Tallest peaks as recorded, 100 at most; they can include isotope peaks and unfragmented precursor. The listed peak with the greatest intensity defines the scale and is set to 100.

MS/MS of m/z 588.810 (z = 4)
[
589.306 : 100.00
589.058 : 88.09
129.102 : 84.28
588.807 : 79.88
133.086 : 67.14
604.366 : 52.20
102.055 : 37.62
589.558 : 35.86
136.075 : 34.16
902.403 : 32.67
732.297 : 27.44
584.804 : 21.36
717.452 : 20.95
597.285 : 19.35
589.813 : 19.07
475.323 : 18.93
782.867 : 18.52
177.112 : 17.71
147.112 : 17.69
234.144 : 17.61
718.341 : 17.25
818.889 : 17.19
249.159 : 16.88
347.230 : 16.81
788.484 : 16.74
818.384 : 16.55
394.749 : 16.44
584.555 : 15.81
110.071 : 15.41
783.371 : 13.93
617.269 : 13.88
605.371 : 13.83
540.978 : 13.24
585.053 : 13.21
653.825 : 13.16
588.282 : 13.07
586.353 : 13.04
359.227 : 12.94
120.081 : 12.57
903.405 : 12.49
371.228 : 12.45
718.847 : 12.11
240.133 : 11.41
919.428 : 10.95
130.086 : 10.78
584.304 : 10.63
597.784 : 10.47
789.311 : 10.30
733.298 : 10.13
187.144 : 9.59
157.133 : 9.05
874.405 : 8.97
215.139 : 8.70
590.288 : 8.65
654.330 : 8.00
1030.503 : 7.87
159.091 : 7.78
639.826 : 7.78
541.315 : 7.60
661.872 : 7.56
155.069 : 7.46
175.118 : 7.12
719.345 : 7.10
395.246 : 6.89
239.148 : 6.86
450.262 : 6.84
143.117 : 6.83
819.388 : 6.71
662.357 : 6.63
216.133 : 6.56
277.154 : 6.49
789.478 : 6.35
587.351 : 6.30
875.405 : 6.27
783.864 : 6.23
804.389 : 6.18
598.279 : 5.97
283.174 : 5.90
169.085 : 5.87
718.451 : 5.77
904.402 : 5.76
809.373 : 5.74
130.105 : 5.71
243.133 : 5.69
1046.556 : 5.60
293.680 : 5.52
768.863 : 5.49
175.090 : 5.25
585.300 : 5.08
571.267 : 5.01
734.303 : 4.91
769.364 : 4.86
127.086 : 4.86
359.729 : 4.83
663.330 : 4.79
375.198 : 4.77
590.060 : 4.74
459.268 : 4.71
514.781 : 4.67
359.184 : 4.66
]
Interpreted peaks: 147.112 (y1), 234.144 (y2), 347.230 (y3), 475.323 (y4), 604.366 (y5), 717.452 (y6), 359.227 (y6 2+), 788.484 (y7), 394.749 (y7 2+), 459.268 (y8 2+), 1046.556 (y9), 661.872 (y11 2+), 540.978 (y14 3+), 359.184 (b3), 617.269 (b5), 732.297 (b6), 789.311 (b7), 902.403 (b8), 1030.503 (b9), 597.285 (b10 2+), 653.825 (b11 2+), 718.341 (b12 2+), 782.867 (b13 2+), 818.384 (b14 2+), 129.102 (y1-H2O), 130.086 (y1-NH3), 216.133 (y2-H2O), 586.353 (y5-H2O), 293.680 (y5-H2O 2+), 450.262 (y8-H2O 2+), 514.781 (y9-H2O 2+), 809.373 (b14-H2O 2+), 175.090 (a2), 874.405 (a8), 584.304 (precursor-H2O 4+), 584.555 (precursor-NH3 4+), 588.807 (precursor 4+), 215.139 (IE-CO internal), 243.133 (IE internal), 249.159 (YI-CO internal), 277.154 (YI internal), 371.228 (IEK internal), 102.055 (imm(E)), 136.075 (imm(Y)), 130.105 (y1-H2O M+1), 359.729 (y6 2+ M+1), 395.246 (y7 2+ M+1), 541.315 (y14 3+ M+1), 584.804 (precursor-NH3 4+ M+1), 585.053 (precursor-NH3 4+ M+2), 585.300 (precursor-NH3 4+ M+3), 587.351 (y5-H2O M+1), 589.058 (precursor 4+ M+1), 589.306 (precursor 4+ M+2), 589.558 (precursor 4+ M+3), 597.784 (b10 2+ M+1), 605.371 (y5 M+1), 654.330 (b11 2+ M+1), 718.451 (y6 M+1), 718.847 (b12 2+ M+1), 719.345 (b12 2+ M+2), 733.298 (b6 M+1), 734.303 (b6 M+2), 783.371 (b13 2+ M+1), 818.889 (b14 2+ M+1), 819.388 (b14 2+ M+2), 875.405 (a8 M+1), 903.405 (b8 M+1), 904.402 (b8 M+2)
Best candidate: AMREEN(deam)GLKYIEEAIEKLSK
Confidence in the match: very strong, 99%
Competing matches: n/a
Molecular formula: C102H170N26O35S
Share of listed intensity explained: 79%
Backbone bonds with an ion: 16 of 19
Source protein: Glutamine synthetase (GLUL, P15104)
Residues: 260-279
Taxon: Homo sapiens
Precursor neutral mass: 2351.211 Da
Order not fixed by the main ion series: A1-R3

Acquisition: The sample derives from Homo sapiens. Digest: trypsin. The method of fragmentation was HCD.